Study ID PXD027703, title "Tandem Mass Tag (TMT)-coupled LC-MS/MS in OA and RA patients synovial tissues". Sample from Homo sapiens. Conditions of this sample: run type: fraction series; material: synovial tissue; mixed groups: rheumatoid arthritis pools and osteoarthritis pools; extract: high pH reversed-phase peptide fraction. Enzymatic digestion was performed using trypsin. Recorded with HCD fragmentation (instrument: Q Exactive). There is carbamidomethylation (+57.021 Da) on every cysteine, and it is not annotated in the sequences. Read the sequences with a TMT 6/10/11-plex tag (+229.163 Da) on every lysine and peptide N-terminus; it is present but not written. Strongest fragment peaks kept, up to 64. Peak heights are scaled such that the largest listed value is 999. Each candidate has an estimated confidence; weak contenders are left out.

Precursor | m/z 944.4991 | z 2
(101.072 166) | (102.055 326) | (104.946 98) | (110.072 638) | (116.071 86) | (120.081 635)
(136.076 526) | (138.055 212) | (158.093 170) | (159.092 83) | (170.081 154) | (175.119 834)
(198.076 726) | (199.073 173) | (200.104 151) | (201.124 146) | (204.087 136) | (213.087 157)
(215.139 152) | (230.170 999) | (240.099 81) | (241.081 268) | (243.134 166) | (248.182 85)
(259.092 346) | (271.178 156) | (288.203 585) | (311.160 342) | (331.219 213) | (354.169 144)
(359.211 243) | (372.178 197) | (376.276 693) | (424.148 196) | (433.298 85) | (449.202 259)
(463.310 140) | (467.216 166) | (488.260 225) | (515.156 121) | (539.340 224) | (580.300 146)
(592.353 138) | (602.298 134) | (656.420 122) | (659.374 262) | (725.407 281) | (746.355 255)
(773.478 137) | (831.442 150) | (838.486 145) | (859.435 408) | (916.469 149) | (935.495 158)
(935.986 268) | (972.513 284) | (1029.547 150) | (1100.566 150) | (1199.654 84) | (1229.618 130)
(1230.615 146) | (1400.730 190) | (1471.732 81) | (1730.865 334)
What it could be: {"EENSGLLQELEELR": "99%"}
Mods: only the fixed ones | Chemical formula: C77[13C]4H135N20[15N]O30 | Share of listed intensity explained: 45% | Bond coverage: 12 of 13 | Species: Homo sapiens
Fragment annotation:
230.170  cleaved tag
175.119  y1
288.203  y2
859.435  b6
102.055  immonium E
972.513  b7
935.986  p-NH3++
659.374  y5
746.355  b5
359.211  b1
488.260  b2
331.219  a1
372.178  internal-ELE
1400.730  y12
158.093  y1-NH3
101.072  immonium Q
935.495  p-H2O++
271.178  y2-NH3
831.442  a6
1029.547  y8
1100.566  b8
916.469  y7
1230.615  b9 isotope
602.298  b3
1229.618  b9
1199.654  y10
1471.732  b11